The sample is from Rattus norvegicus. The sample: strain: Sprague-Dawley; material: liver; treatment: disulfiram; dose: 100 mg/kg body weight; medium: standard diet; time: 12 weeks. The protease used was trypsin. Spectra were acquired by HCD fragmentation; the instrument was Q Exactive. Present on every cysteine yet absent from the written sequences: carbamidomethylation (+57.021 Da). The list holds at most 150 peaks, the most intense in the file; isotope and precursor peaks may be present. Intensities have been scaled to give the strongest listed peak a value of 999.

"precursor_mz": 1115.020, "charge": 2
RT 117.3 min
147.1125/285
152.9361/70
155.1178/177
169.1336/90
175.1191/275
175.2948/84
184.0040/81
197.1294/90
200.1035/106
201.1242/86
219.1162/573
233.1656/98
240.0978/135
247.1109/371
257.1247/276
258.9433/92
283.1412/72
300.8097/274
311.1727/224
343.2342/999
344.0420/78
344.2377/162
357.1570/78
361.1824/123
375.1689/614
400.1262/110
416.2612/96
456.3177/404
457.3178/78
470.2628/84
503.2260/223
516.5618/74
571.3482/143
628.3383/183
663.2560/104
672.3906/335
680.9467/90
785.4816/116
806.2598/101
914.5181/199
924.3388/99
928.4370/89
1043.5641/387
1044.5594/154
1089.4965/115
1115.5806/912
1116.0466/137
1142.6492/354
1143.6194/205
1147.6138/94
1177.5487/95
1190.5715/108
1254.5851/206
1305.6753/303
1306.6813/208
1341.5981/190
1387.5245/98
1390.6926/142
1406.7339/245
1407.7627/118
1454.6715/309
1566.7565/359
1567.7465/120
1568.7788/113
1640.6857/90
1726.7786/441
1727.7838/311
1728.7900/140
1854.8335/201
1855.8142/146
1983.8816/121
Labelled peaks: 147.1125 [y1 +K] | 343.2342 [y3 +PV] | 456.3177 [y4 +L] | 571.3482 [y5 +D] | 672.3906 [y6 +T] | 785.4816 [y7 +I] | 914.5181 [y8 +E] | 1043.5641 [y9 +E] | 1142.6492 [y10 +V] | 1305.6753 [y11 +Y] | 1406.7339 [y12 +T] | 1566.7565 [y13 +C] | 1726.7786 [y14 +C] | 1854.8335 [y15 +Q] | 247.1109 [b2 +M(ox)V] | 375.1689 [b3 +Q] | 503.2260 [b4 +Q] | 663.2560 [b5 +C] | 924.3388 [b7 +CT] | 1983.8816 [b16] | 311.1727 [b3-64] | 357.1570 [b3-18] | 806.2598 [b6-17] | 1640.6857 [b13-18] | 219.1162 [a2] | 169.1336 [internal PV-28] | 197.1294 [internal PV] | 257.1247 [internal QQ] | 344.2377 [y3 13C] | 457.3178 [y4 13C] | 1044.5594 [y9 13C] | 1306.6813 [y11 13C] | 1567.7465 [y13 13C] | 1727.7838 [y14 13C] | 1728.7900 [y14 13C2]
Match: M(ox)VQQCCTYVEEITDLPVK (almost certain, 99%)
Modified residues: oxidation on M1
Chemical formula: C94H153N23O33S3
Share of listed intensity explained: 62%
Bond coverage: 16 of 17
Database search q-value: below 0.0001
Order taken from the database: M1-V2